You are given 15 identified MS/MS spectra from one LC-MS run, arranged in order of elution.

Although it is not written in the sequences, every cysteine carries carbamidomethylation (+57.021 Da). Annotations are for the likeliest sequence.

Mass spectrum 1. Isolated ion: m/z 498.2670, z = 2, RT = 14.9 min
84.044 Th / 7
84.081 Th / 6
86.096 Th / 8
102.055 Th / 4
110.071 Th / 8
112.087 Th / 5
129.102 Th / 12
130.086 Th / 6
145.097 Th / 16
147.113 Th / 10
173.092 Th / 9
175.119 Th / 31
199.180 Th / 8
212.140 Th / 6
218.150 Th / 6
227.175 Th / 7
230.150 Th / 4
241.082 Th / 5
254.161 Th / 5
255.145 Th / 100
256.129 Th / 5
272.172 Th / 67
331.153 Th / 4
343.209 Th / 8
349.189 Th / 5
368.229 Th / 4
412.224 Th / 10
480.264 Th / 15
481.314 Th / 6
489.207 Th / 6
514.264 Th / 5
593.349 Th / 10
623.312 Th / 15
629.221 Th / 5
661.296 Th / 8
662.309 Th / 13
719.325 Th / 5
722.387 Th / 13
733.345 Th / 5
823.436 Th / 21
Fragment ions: {"255.145": "y2-NH3", "272.172": "y2", "175.119": "y1", "823.436": "y7", "145.097": "a2", "480.264": "y4", "722.387": "y6", "412.224": "y7++", "593.349": "y5", "173.092": "b2", "110.071": "immonium H", "343.209": "y3", "86.096": "immonium L/I", "84.044": "immonium E-H2O", "254.161": "y2-H2O", "256.129": "b3-H2O", "112.087": "immonium R-NH3", "102.055": "immonium E"}
Assignment: TATELHAPR (very high)
Modifications: none | Molecular formula: C42H70N14O14 | Calculated mass: 994.5196 Da | Intensity explained: 69% | Protein match: Uncharacterized protein (TGME49_212090, S8GEJ3) | Species: Toxoplasma gondii | Residues the ladder does not order: T1-A2

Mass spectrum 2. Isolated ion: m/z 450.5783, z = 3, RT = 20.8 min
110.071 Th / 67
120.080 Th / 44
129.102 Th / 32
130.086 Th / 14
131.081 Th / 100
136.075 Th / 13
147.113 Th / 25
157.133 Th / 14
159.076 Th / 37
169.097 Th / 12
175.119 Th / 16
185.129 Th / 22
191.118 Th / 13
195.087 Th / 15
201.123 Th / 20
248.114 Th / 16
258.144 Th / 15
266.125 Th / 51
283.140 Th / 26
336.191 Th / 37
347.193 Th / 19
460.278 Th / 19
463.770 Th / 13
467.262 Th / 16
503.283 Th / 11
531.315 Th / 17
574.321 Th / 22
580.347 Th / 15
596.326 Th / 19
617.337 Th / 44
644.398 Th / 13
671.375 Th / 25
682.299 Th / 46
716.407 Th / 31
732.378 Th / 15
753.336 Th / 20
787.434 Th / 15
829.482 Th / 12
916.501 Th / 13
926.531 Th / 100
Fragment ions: {"926.531": "y9", "131.081": "a2", "110.071": "immonium H", "266.125": "AGH internal", "159.076": "b2", "129.102": "y1-H2O", "283.140": "PGQ internal", "147.113": "y1", "185.129": "LA internal", "596.326": "y12++", "460.278": "y4", "347.193": "y3", "531.315": "y5", "467.262": "PGQLA internal", "258.144": "y2-H2O", "580.347": "PGQLAL internal", "195.087": "GH internal", "157.133": "LA-CO internal", "130.086": "y1-NH3", "644.398": "y6", "463.770": "y9++", "829.482": "y8"}
Assignment: SAAGHPGQLALAEK (very high)
Modifications: none | Molecular formula: C58H96N18O19 | Calculated mass: 1348.7099 Da | Intensity explained: 61% | Protein match: RFTS domain-containing protein (TGME49_228120, S8GFS8) | Species: Toxoplasma gondii | Residues the ladder does not order: S1-A2, A3-H5, G7-Q8, A12-E13

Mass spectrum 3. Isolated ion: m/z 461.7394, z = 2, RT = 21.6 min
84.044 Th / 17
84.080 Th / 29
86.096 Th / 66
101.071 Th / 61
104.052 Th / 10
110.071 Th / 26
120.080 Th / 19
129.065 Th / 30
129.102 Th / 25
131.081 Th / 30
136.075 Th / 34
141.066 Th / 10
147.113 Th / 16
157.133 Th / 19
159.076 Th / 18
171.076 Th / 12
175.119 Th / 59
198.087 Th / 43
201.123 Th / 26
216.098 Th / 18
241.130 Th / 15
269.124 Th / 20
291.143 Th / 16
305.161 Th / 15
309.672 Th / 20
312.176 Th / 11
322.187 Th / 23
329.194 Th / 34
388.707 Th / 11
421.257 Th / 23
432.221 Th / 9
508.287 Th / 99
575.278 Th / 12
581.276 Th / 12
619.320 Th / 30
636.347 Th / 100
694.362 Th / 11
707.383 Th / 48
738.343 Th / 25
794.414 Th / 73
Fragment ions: {"636.347": "y5", "508.287": "y4", "794.414": "y7", "101.071": "a2", "175.119": "y1", "707.383": "y6", "198.087": "b3-H2O", "129.065": "b2", "619.320": "y5-NH3", "131.081": "AS-CO internal", "322.187": "y2", "421.257": "y3", "309.672": "y5-H2O++", "269.124": "b4-H2O", "120.080": "immonium F", "216.098": "b3", "159.076": "AS internal", "84.044": "immonium Q-NH3", "305.161": "y2-NH3", "388.707": "y7-H2O++", "141.066": "AS-H2O internal"}
Assignment: GASAQSVFR (very high)
Modifications: none | Molecular formula: C39H63N13O13 | Calculated mass: 921.4668 Da | Intensity explained: 65% | Protein match: DUF1279 domain-containing protein (TGME49_277690, S8G1G2) | Species: Toxoplasma gondii | Residues the ladder does not order: G1-A2

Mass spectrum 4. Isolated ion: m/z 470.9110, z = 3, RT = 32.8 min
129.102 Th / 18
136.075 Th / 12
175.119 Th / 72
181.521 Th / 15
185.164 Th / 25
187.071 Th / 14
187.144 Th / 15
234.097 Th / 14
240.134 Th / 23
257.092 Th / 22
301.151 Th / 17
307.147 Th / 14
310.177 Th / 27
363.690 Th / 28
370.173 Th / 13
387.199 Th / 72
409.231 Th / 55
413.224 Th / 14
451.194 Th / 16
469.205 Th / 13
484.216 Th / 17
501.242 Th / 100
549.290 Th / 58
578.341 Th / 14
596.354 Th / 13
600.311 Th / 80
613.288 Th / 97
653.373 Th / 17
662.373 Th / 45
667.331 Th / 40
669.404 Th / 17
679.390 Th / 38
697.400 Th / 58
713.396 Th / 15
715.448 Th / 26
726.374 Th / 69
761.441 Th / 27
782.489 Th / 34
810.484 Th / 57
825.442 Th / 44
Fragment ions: {"613.288": "y5", "175.119": "y1", "726.374": "y6", "549.290": "y5-CH4SO", "409.231": "y3", "662.373": "y6-CH4SO", "825.442": "y7", "363.690": "y6++", "761.441": "y7-CH4SO", "301.151": "VNS internal", "413.224": "y7++", "307.147": "y5++", "187.071": "b2", "469.205": "b5-H2O"}
Assignment: EGVNSVVIGM[Oxidation]PHR (very high)
Modifications: oxidation on M10 | Molecular formula: C59H99N19O19S | Calculated mass: 1409.7085 Da | Intensity explained: 41% | Protein match: 2-oxoglutarate dehydrogenase, mitochondrial (TGME49_244200, S8F732) | Species: Toxoplasma gondii | Residues the ladder does not order: E1-G2, V3-V6, G9-M10, P11-H12
Probable co-eluting peptide: LGRPATTLVNPDR, charge 3, m/z 470.60; its peaks: y3 387.199, y4 501.242, b6 596.354, y5 600.311, b7 697.400, y6 713.396, b8 810.484

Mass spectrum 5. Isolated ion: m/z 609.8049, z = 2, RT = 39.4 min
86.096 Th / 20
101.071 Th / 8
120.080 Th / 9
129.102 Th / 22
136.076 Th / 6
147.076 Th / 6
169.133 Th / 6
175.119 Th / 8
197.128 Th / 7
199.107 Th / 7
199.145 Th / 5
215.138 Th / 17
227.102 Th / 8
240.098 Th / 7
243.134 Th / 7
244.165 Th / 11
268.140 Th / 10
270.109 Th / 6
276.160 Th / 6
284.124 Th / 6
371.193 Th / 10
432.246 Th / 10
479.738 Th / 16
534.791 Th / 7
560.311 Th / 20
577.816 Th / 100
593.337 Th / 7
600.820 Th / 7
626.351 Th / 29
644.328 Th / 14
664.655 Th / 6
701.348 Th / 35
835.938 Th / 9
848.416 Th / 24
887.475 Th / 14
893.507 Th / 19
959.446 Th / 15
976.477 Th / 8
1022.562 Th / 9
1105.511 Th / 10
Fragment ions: {"701.348": "y7", "848.416": "y8", "129.102": "y1-H2O", "86.096": "immonium L/I", "215.138": "a2", "479.738": "y9-H2O++", "959.446": "y9-NH3", "644.328": "y6", "1105.511": "y10", "371.193": "b3", "432.246": "y4", "120.080": "immonium F", "101.071": "immonium Q", "976.477": "y9", "243.134": "b2", "270.109": "GPD internal"}
Assignment: IEQFGPDGVEK (very high)
Modifications: none | Molecular formula: C54H83N13O19 | Calculated mass: 1217.5928 Da | Intensity explained: 42% | Protein match: Uncharacterized protein (TGME49_280590, A0A125YM71) | Species: Toxoplasma gondii | Residues the ladder does not order: P6-D7, G8-K11

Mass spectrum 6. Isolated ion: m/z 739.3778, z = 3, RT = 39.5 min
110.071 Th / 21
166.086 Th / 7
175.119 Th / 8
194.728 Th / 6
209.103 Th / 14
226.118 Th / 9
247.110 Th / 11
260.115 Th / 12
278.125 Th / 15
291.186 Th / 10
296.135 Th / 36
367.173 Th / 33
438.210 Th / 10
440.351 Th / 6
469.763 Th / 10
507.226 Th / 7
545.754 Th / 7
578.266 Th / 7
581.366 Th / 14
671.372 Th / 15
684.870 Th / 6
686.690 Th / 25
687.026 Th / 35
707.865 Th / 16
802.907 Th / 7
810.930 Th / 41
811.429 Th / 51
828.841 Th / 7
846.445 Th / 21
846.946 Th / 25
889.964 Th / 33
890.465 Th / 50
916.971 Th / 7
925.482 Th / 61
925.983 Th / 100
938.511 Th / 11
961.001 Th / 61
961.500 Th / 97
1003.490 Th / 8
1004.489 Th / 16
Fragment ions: {"925.983": "y17++ M+1", "961.500": "y18++ M+1", "961.001": "y18++", "925.482": "y17++", "811.429": "y14++ M+1", "890.465": "y16++ M+1", "810.930": "y14++", "296.135": "b3", "687.026": "y19+++ M+1", "889.964": "y16++", "367.173": "b4", "846.946": "y15++ M+1", "686.690": "y19+++", "110.071": "immonium H", "846.445": "y15++", "1004.489": "b11-NH3", "278.125": "b3-H2O", "209.103": "HA internal", "581.366": "y4", "938.511": "y7", "469.763": "y7++", "291.186": "y4++", "438.210": "b5", "226.118": "PQ internal", "175.119": "y1", "1003.490": "b11-H2O", "578.266": "b7-H2O", "507.226": "b6-H2O", "916.971": "y17-NH3++"}
Assignment: ASHAASAPQVTAADIEDLHRR (high)
Modifications: none | Molecular formula: C92H150N32O32 | Calculated mass: 2215.1094 Da | Intensity explained: 89% | Protein match: IMC sub-compartment protein ISP1 (ISP1, A0A125YZB4) | Species: Toxoplasma gondii | Residues the ladder does not order: A1-S2, P8-D14, I15-D17, L18-R20

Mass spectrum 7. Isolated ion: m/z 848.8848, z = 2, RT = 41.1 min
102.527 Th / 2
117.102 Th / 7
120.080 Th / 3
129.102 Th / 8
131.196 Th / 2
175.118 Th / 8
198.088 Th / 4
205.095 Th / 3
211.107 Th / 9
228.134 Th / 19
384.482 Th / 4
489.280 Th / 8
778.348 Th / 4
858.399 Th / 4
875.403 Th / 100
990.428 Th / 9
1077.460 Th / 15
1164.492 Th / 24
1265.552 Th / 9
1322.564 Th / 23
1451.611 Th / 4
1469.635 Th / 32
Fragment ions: {"875.403": "y8", "1469.635": "y14", "1164.492": "y11", "1322.564": "y13", "228.134": "b2", "1077.460": "y10", "211.107": "b2-NH3", "990.428": "y9", "1265.552": "y12", "489.280": "y5", "175.118": "y1", "1451.611": "b14", "778.348": "y7", "120.080": "immonium F", "205.095": "FG internal"}
Assignment: VQFGTSSDPCEAATAR (very high)
Modifications: only the fixed ones | Molecular formula: C69H109N21O27S | Calculated mass: 1695.7522 Da | Intensity explained: 90% | Protein match: Transmembrane protein (TGME49_268780, S8F0W9) | Species: Toxoplasma gondii | Residues the ladder does not order: V1-Q2, C10-E11, A12-T14

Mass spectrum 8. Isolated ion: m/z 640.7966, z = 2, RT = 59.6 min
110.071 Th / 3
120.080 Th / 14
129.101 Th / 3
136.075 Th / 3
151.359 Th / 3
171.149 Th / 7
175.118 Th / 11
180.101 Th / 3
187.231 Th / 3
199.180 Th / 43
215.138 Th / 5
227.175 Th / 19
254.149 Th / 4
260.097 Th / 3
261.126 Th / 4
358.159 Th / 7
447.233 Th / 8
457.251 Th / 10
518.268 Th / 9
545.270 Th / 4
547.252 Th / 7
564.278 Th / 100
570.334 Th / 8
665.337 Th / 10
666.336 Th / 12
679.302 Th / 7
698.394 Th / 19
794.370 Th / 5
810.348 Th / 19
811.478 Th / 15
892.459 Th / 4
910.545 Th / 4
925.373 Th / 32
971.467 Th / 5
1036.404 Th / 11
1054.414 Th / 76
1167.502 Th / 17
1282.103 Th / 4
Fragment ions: {"564.278": "y4", "1054.414": "y8", "199.180": "a2", "925.373": "y7", "227.175": "b2", "810.348": "y6", "1167.502": "y9", "175.118": "y1", "1036.404": "y8-H2O", "547.252": "y4-NH3", "679.302": "y5", "358.159": "LED internal", "261.126": "PY internal", "136.075": "immonium Y"}
Assignment: ILEDMDPYER (very high)
Modifications: none | Molecular formula: C55H85N13O20S | Calculated mass: 1279.5755 Da | Intensity explained: 68% | Protein match: cAMP-dependent protein kinase regulatory subunit (TGME49_242070, A0A125YLM6) | Species: Toxoplasma gondii | Residues the ladder does not order: P7-E9

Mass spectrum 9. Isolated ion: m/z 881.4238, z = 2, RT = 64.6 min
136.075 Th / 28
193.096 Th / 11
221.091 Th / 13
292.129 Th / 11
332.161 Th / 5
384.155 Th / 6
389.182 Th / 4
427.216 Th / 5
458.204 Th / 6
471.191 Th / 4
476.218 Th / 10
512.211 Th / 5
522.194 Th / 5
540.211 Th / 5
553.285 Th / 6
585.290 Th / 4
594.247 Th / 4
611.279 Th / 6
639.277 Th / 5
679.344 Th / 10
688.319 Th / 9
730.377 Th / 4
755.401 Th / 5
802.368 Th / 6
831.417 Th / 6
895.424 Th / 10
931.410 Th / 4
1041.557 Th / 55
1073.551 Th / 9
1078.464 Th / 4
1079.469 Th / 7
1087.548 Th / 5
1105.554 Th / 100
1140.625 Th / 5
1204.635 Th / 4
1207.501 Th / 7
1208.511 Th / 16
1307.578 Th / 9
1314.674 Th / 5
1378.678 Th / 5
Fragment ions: {"1105.554": "y11", "1041.557": "y11-CH4SO", "136.075": "immonium Y", "221.091": "b2", "193.096": "a2", "895.424": "y9", "679.344": "y7", "384.155": "b3", "553.285": "y11++", "831.417": "y9-CH4SO", "1378.678": "y14", "1140.625": "y12-CH4SO", "1087.548": "y11-H2O", "639.277": "b6-H2O", "427.216": "PITD internal", "540.211": "b5-H2O", "389.182": "y8-NH3++", "730.377": "y8-CH4SO", "1204.635": "y12", "471.191": "b4", "585.290": "PITDTG internal"}
Assignment: YGYSSVPITDTGM[Oxidation]LGGK (high)
Modifications: oxidation on M13 | Molecular formula: C77H120N18O27S | Calculated mass: 1760.8291 Da | Intensity explained: 69% | Protein match: Inosine-5'-monophosphate dehydrogenase (Q4VRV8) | Species: Toxoplasma gondii | Residues the ladder does not order: Y1-G2, P7-I8, T9-D10, T11-K17

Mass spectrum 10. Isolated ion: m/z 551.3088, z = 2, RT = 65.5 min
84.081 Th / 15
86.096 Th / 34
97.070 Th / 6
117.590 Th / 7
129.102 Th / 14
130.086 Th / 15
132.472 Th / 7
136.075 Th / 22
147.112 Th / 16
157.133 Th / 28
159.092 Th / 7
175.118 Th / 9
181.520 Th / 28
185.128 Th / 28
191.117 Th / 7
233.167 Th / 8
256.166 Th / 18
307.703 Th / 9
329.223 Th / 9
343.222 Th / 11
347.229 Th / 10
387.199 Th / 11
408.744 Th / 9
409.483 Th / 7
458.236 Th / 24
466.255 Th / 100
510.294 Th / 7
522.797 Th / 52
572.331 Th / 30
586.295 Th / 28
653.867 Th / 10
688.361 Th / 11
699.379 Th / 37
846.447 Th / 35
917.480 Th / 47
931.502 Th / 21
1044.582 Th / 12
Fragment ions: {"917.480": "y8", "699.379": "y6", "846.447": "y7", "86.096": "immonium L/I", "586.295": "y5", "185.128": "b2", "157.133": "a2", "458.236": "y4", "256.166": "b3", "387.199": "y3", "175.118": "y1"}
Assignment: ALAFLQAPDR (very high)
Modifications: none | Molecular formula: C50H80N14O14 | Calculated mass: 1100.5978 Da | Intensity explained: 40% | Protein match: Uncharacterized protein (TGME49_288040, S8G7X8) | Species: Toxoplasma gondii | Residues the ladder does not order: A1-L2, P8-D9

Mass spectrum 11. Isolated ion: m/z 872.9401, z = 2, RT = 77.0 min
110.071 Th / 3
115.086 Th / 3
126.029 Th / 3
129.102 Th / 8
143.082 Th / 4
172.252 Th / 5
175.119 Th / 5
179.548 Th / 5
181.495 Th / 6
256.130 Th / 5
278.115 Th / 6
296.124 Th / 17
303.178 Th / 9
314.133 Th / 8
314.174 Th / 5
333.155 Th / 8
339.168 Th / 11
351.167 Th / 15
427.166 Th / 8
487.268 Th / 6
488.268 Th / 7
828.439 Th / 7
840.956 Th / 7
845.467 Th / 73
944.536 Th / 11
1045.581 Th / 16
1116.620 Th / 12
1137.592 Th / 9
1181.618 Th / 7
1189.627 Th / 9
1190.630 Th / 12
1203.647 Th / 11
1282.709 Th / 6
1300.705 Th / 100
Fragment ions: {"1300.705": "y12", "845.467": "y7", "296.124": "b3-H2O", "1045.581": "y9", "1116.620": "y10", "944.536": "y8", "1203.647": "y11", "303.178": "y2", "314.133": "b3", "427.166": "b4-H2O", "828.439": "y7-NH3", "1282.709": "y12-H2O", "175.119": "y1", "256.130": "PSA internal"}
Assignment: EPSMPSATVPGLQFQR (very high)
Modifications: none | Molecular formula: C76H121N21O24S | Calculated mass: 1743.8614 Da | Intensity explained: 67% | Protein match: K Homology domain-containing protein (TGME49_241170, S8FAG1) | Species: Toxoplasma gondii | Residues the ladder does not order: E1-S3, P10-F14

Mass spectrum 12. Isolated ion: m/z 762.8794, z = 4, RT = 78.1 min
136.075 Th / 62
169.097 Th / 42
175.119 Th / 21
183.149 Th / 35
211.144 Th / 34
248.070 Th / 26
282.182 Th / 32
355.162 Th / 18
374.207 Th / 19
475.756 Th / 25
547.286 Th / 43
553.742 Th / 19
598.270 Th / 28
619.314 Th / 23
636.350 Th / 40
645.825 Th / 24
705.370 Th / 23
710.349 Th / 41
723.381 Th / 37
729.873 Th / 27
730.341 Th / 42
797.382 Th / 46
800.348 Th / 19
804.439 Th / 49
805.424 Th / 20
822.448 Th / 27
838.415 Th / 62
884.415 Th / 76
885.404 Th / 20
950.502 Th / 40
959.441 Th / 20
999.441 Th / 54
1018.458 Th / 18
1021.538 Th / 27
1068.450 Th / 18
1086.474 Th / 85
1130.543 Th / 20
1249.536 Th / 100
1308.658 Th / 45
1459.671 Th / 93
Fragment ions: {"1249.536": "y11", "1459.671": "y13", "1086.474": "y10", "884.415": "y8", "136.075": "immonium Y", "999.441": "y9", "804.439": "b8-H2O", "797.382": "y7", "1308.658": "b13", "547.286": "y5", "730.341": "y13++", "169.097": "AP internal", "710.349": "y6", "636.350": "b6", "950.502": "b9", "723.381": "b7", "183.149": "LP-CO internal", "211.144": "LP internal", "282.182": "PAL internal", "729.873": "b15-H2O++", "822.448": "b8", "1021.538": "b10", "475.756": "b9++", "645.825": "b13-H2O++", "619.314": "b12++", "705.370": "b7-H2O", "175.119": "y1", "805.424": "b8-NH3", "374.207": "PIY internal", "355.162": "DAPA internal"}
Assignment: NTIHAVSVQATDAPALPIYSDSSYTEAAR (very high)
Modifications: none | Molecular formula: C132H206N36O47 | Calculated mass: 3047.4836 Da | Intensity explained: 83% | Protein match: Ribosomal L1p/L10e family protein (TGME49_314750, A0A125YLK2) | Species: Toxoplasma gondii | Residues the ladder does not order: N1-V6, T11-D12, P14-L16, P17-I18, T25-A28

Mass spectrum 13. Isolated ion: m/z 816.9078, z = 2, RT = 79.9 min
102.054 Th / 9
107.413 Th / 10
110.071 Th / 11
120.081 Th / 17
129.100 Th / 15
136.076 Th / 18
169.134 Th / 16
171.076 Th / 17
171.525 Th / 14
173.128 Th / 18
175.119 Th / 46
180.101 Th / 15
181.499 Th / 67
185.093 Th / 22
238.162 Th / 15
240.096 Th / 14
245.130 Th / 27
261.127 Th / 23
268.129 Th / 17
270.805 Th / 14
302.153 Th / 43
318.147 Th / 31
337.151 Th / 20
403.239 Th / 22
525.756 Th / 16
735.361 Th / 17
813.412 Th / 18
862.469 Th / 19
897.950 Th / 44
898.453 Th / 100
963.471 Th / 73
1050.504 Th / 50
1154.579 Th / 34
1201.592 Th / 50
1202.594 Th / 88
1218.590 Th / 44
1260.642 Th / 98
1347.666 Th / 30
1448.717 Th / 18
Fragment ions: {"1260.642": "y11", "963.471": "y8", "1050.504": "y9", "175.119": "y1", "1347.666": "y12", "185.093": "b2", "862.469": "b9-H2O", "1448.717": "y13", "268.129": "b3-H2O", "120.081": "immonium F", "525.756": "y9++"}
Assignment: SPTSPLSPLSCFSPR (high)
Modifications: only the fixed ones | Molecular formula: C71H113N19O23S | Calculated mass: 1631.7977 Da | Intensity explained: 33% | Protein match: DNA-directed RNA polymerase subunit (POLR2A, S8EXC5) | Species: Toxoplasma gondii | Residues the ladder does not order: S1-P2, P5-L6, P8-P14

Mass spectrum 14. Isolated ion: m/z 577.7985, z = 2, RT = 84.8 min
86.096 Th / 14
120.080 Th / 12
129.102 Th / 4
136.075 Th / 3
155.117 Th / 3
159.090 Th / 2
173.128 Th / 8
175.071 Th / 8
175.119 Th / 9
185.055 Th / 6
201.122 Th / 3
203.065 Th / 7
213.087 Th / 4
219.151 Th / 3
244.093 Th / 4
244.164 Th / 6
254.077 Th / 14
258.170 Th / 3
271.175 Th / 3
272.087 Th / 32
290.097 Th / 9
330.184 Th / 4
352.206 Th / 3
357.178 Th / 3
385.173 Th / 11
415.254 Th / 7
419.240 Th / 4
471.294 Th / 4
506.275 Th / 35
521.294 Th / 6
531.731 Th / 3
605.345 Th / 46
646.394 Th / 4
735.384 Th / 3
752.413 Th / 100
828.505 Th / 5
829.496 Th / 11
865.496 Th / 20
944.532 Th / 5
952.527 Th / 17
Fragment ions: {"752.413": "y6", "605.345": "y5", "506.275": "y4", "272.087": "b3-H2O", "865.496": "y7", "952.527": "y8", "86.096": "immonium L/I", "120.080": "immonium F", "385.173": "b4-H2O", "290.097": "b3", "175.119": "y1", "175.071": "a2", "173.128": "SL-CO internal", "203.065": "b2", "185.055": "b2-H2O", "419.240": "y3", "201.122": "SL internal", "735.384": "y6-NH3", "271.175": "y2-NH3"}
Assignment: DSSLFVSMIR (very high)
Modifications: none | Molecular formula: C50H83N13O16S | Calculated mass: 1153.5801 Da | Intensity explained: 78% | Protein match: CCR4-Not complex component, Not1 protein (TGME49_291140, S8F3L0) | Species: Toxoplasma gondii | Residues the ladder does not order: D1-S2, M8-I9

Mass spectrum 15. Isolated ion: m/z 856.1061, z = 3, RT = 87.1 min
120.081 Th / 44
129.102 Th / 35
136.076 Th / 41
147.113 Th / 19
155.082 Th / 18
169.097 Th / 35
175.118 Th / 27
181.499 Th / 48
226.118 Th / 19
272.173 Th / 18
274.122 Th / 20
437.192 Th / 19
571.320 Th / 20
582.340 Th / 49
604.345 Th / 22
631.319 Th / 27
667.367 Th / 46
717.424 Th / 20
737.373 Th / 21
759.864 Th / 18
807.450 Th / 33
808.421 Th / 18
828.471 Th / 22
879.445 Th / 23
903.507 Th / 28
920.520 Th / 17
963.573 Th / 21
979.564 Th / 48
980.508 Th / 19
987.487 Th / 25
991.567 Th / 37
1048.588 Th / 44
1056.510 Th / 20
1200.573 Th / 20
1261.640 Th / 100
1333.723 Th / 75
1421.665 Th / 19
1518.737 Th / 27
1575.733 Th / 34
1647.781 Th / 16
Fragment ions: {"1261.640": "y11", "582.340": "b5", "1048.588": "b10", "991.567": "b9", "1575.733": "y14", "807.450": "b7", "903.507": "y8", "1518.737": "y13", "175.118": "y1", "631.319": "y11++", "604.345": "y6", "963.573": "a9", "717.424": "y7", "226.118": "PQ internal", "1421.665": "y12", "759.864": "y13++", "155.082": "GP internal", "920.520": "b8"}
Assignment: RNPLTPQIAGPCPTCWLGSVSVR (very high)
Modifications: only the fixed ones | Molecular formula: C111H180N34O32S2 | Calculated mass: 2565.2944 Da | Intensity explained: 46% | Protein match: Acyltransferase domain-containing protein (TGME49_223910, A0A125YL01) | Species: Toxoplasma gondii | Residues the ladder does not order: R1-T5, P6-Q7, P13-C15, G18-V22

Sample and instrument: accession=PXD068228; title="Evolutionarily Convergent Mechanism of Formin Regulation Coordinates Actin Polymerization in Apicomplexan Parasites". The biological source of the sample is Toxoplasma gondii ME49. The study asks how formin 1 (FRM1) in Toxoplasma gondii is positioned at the parasite apex and regulated during the switch from intracellular replication to motility. Proteins bound to beads, likely co-purifying with FRM1, were identified by mass spectrometry; this revealed a complex with a protein methyltransferase. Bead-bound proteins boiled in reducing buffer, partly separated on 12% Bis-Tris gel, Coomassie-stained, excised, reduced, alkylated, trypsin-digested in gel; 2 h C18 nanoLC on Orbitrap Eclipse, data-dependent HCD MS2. Conditions of this sample: strain: ME49; extract: in-gel tryptic digest. Digestion was done with trypsin. Mass spectrometer: Orbitrap Eclipse.